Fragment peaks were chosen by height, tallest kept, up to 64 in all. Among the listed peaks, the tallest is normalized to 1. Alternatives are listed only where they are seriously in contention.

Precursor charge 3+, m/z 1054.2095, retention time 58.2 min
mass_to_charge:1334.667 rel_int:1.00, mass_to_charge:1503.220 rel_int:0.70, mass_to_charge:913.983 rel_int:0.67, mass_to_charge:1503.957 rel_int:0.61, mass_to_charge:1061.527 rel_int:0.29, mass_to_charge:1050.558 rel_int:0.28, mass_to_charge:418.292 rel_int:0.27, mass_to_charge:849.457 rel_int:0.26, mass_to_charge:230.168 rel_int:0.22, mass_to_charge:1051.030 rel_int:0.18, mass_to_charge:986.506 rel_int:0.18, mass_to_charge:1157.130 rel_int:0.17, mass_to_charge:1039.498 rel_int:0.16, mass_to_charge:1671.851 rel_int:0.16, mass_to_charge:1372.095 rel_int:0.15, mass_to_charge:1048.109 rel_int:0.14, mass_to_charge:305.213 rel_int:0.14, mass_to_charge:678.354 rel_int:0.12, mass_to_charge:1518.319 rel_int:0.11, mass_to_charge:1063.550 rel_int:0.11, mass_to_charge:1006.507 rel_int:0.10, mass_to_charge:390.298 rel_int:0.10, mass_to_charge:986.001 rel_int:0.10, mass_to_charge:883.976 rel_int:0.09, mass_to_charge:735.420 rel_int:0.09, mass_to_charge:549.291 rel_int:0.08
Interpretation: [TMTpro]-ITSENPDEGFK[TMTpro]PSSGTVQELNFR (confidence 0.90)
Modifications: a TMTpro tag on the N-terminus and a TMTpro tag on K11
Formula: C126[13C]14H220N32[15N]4O46
Theoretical neutral mass: 3159.6334 Da
Bonds covered: 9 of 22
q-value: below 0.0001
Measured neutral mass: 3159.607 Da
Residues the ladder does not order: T2-E4, P6-D7, E8-F10, P12-S14, T16-Q18, E19-R23
Fragment assignments:
305.21 tag ion
390.30 a1
418.29 b1
678.35 y5
735.42 b4
849.46 b5
883.98 y13++
913.98 b11++
1006.51 y8
1050.56 y16++
1061.53 b7
1063.55 y9
1334.67 y12

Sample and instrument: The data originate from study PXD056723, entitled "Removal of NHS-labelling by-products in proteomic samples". The study covers Homo sapiens and Bos taurus. The sample: strain: Expi293; material: cell line tryptic peptides; treatment: Tris quench. Enzymatic digestion was performed using trypsin. Fragmentation: HCD; instrument: Orbitrap Ascend.